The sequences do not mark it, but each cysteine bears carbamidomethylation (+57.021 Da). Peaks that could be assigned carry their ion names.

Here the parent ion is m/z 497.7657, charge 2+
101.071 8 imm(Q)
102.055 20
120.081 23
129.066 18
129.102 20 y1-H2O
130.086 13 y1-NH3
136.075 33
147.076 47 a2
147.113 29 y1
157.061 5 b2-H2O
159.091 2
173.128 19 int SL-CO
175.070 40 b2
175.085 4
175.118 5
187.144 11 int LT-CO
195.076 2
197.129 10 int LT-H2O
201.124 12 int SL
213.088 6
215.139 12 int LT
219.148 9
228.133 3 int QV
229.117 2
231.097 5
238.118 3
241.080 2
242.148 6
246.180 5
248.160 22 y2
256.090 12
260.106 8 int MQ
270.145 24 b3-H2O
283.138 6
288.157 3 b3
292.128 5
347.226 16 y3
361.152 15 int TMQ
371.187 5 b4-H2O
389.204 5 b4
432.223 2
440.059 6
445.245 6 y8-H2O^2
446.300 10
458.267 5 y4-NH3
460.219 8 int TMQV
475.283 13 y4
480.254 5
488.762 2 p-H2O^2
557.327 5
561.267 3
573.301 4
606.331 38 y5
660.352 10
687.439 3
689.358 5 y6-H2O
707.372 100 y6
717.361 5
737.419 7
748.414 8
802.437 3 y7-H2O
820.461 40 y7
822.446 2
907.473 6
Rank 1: SSLTMQVTK (confidence 0.99)
PTMs: none
Backbone bonds with an ion: 7 of 8
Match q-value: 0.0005
Precursor neutral mass: 993.517 Da
Residues whose order the peaks leave open: none

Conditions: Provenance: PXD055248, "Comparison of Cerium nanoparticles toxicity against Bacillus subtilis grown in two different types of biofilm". Derived from Bacillus subtilis. The study compares the proteome of Bacillus subtilis grown in two biofilm modes, pellicle biofilm and swarming, and the bacterial response to cerium oxide and SiO2 nanoparticles at high and low concentrations in each mode. Shotgun proteomics was used to find differences linked to growth mode, such as sporulation, and to nanoparticle exposure, such as iron homeostasis. The sample: strain: NCIB3610. Protein cleavage by trypsin. Instrument = Q Exactive.